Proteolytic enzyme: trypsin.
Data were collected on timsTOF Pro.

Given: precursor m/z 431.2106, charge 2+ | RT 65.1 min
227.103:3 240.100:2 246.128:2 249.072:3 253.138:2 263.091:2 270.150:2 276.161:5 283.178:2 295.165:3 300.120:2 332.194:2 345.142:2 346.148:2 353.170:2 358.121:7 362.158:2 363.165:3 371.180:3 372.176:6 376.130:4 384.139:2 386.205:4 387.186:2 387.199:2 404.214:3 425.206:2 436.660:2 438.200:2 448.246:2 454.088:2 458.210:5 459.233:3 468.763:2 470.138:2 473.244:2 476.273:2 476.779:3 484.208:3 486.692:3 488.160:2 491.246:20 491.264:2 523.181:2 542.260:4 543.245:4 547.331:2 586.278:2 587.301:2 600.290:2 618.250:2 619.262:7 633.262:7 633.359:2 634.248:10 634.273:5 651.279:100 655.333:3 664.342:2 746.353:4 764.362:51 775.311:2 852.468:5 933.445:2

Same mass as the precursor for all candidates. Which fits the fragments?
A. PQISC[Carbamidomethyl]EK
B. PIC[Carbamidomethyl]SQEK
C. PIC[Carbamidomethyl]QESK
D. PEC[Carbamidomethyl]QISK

Candidate B: PIC[Carbamidomethyl]SQEK. The b and y ions that match come to 2 for A, 8 for B, 5 for C and 2 for D.

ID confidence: 0.98
Labelled peaks: 246.128 = y4++; 276.161 = y2; 345.142 = int. SQE; 353.170 = b3-H2O; 358.121 = int. C[Carbamidomethyl]SQ-H2O; 371.180 = b3; 376.130 = int. C[Carbamidomethyl]SQ; 386.205 = y3-H2O; 387.186 = y3-NH3; 404.214 = y3; 458.210 = b4; 473.244 = y4-H2O; 491.246 = y4; 633.262 = y5-H2O; 634.248 = y5-NH3; 651.279 = y5; 746.353 = y6-H2O; 764.362 = y6